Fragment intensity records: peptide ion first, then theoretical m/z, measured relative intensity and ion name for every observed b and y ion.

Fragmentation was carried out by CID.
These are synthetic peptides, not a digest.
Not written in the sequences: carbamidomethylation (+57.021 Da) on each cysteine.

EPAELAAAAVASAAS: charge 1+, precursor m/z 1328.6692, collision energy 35
682.341 3 b7
753.378 7 b8
824.415 15 b9
923.483 30 b10
994.520 40 b11
1081.552 13 b12
1152.589 36 b13
1223.627 100 b14

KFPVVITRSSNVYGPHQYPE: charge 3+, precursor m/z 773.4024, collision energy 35
245.113 5 y2
276.171 4 b2
408.177 3 y3
615.354 1 b11 2+
645.791 1 y11 2+
664.888 3 b12 2+
746.420 4 b13 2+
817.882 1 y14 2+
827.368 4 y7
874.424 5 y15 2+
891.986 9 b16 2+
923.958 10 y16 2+
956.015 13 b17 2+
973.492 11 y17 2+
990.432 3 y8
1022.018 100 y18 2+
1028.625 3 b9
1037.547 40 b18 2+
1095.553 32 y19 2+

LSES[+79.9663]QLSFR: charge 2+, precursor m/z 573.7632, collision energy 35
175.119 11 y1
201.123 9 b2
261.655 13 y4 2+
322.187 20 y2
325.685 1 y5 2+
330.166 5 b3
409.219 100 y3
473.705 29 y7 2+
497.164 10 b4
517.221 36 y8 2+
522.303 21 y4
625.223 8 b5
650.362 9 y5
738.307 10 b6
817.360 10 y6
825.339 3 b7
946.403 13 y7
972.407 6 b8
1033.435 4 y8

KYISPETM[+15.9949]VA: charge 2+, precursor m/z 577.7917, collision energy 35
189.123 6 y2
292.166 2 b2
336.159 3 y3
405.250 37 b3
437.206 4 y4
483.734 12 b8 2+
492.282 45 b4
533.268 100 b9 2+
663.302 37 y6
718.377 5 b6
750.334 39 y7
819.425 6 b7
863.418 2 y8
966.460 30 b8
1065.529 2 b9

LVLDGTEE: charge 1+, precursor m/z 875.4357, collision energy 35
277.103 3 y2
326.244 1 b3
435.172 7 y4
441.271 15 b4
498.292 14 b5
550.199 26 y5
599.340 29 b6
663.283 100 y6
728.383 62 b7
762.352 31 y7

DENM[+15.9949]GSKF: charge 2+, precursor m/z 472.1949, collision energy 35
166.086 81 y1
245.077 38 b2
294.181 44 y2
350.160 22 y6 2+
359.120 34 b3
381.213 66 y3
389.655 31 b7 2+
414.681 28 y7 2+
438.235 53 y4
506.155 28 b4
563.177 16 b5
585.270 12 y5
650.209 47 b6
699.313 78 y6
778.304 100 b7

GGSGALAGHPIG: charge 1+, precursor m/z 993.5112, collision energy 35
330.141 2 b5
423.235 1 y4
480.257 4 y5
514.262 2 b7
551.294 5 y6
664.378 4 y7
708.342 100 b9
735.415 2 y8
792.436 2 y9
805.395 6 b10
879.468 3 y10
918.479 45 b11

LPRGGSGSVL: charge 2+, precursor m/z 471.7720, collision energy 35
231.170 8 y2
313.174 1 b7 2+
356.690 7 b8 2+
367.245 2 b3
375.224 2 y4
406.225 100 b9 2+
415.230 11 y9 2+
462.256 25 y5
481.288 1 b5
568.320 2 b6
576.299 1 y7
625.342 3 b7
712.374 26 b8
732.400 2 y8
811.442 32 b9
829.453 2 y9

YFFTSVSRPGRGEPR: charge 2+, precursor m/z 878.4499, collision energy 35
272.172 47 y2
458.207 20 b3
649.850 7 y12 2+
671.358 13 y6
723.384 7 y13 2+
742.868 100 b13 2+
768.411 33 y7
791.394 80 b14 2+
988.489 40 b8
1142.563 13 b10
1298.692 20 y12
1355.686 33 b12
1484.728 67 b13
1581.781 13 b14

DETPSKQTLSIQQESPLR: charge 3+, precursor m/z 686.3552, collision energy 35
245.077 7 b2
288.203 2 y2
301.169 1 y5 2+
329.656 4 b6 2+
346.124 13 b3
365.198 5 y6 2+
385.256 50 y3
429.227 18 y7 2+
443.177 2 b4
444.209 3 b8 2+
472.288 82 y4
485.769 17 y8 2+
500.751 7 b9 2+
529.285 15 y9 2+
530.209 5 b5
544.267 10 b10 2+
585.828 4 y10 2+
600.809 8 b11 2+
601.330 72 y5
636.351 3 y11 2+
658.304 12 b6
664.838 31 b12 2+
700.381 1 y12 2+
728.868 23 b13 2+
729.389 100 y6
764.428 3 y13 2+
786.363 5 b7
793.389 76 b14 2+
807.944 1 y14 2+
836.905 54 b15 2+
856.471 45 y15 2+
857.448 84 y7
885.431 3 b16 2+
887.411 8 b8
906.994 18 y16 2+
941.973 15 b17 2+
970.532 8 y8
971.516 3 y17 2+
1000.495 28 b9
1057.564 20 y9
1087.527 17 b10
1200.611 17 b11
1328.669 6 b12

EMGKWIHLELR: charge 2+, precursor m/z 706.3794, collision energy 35
261.090 18 b2
288.203 45 y2
318.112 18 b3
334.198 18 y5 2+
373.189 9 b6 2+
390.740 18 y6 2+
417.246 18 y3
446.207 18 b4
483.780 18 y7 2+
530.330 45 y4
576.338 36 y9 2+
619.324 18 b10 2+
632.286 27 b5
667.389 100 y5
745.370 18 b6
780.473 45 y6
882.429 18 b7
966.552 82 y7
995.513 9 b8
1124.556 18 b9
1151.668 18 y9
1237.640 18 b10

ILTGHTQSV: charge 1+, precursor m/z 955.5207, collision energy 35
333.177 1 y3
434.225 2 y4
522.303 46 b5
571.283 20 y5
623.351 69 b6
628.305 30 y6
729.353 86 y7
751.410 100 b7
838.442 85 b8
842.437 11 y8